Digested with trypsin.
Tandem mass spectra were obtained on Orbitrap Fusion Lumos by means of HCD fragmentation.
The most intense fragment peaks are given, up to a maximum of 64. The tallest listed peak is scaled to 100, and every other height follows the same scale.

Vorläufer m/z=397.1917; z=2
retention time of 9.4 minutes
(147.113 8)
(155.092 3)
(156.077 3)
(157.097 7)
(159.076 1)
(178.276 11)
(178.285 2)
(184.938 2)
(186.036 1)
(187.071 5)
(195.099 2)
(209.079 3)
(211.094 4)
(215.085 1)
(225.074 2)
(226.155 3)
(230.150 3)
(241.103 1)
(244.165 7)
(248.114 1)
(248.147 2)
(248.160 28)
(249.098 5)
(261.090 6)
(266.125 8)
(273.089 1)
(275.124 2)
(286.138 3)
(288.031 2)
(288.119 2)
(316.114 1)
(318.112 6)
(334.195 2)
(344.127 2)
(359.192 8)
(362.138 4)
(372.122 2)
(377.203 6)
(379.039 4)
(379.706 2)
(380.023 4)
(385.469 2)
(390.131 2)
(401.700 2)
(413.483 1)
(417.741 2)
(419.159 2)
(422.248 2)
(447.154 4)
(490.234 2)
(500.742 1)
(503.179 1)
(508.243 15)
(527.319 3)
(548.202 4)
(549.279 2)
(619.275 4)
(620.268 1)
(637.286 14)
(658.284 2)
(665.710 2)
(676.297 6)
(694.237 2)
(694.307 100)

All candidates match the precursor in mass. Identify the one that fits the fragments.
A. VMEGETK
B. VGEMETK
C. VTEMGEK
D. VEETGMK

Option B, VGEMETK. b and y ion matches: 4 for A, 8 for B, 2 for C and 2 for D.

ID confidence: 99%
Peak annotations: 694.307 (y6) | 248.160 (y2) | 508.243 (y4) | 637.286 (y5) | 359.192 (y3-H2O) | 147.113 (y1) | 157.097 (b2) | 261.090 (int. EM) | 676.297 (y6-H2O) | 377.203 (y3) | 318.112 (int. GEM) | 187.071 (int. GE) | 447.154 (int. GEME) | 362.138 (int. MET) | 619.275 (y5-H2O) | 230.150 (y2-H2O) | 286.138 (b3) | 372.122 (int. EME-H2O) | 490.234 (y4-H2O) | 344.127 (int. MET-H2O) | 390.131 (int. EME) | 159.076 (int. GE-CO)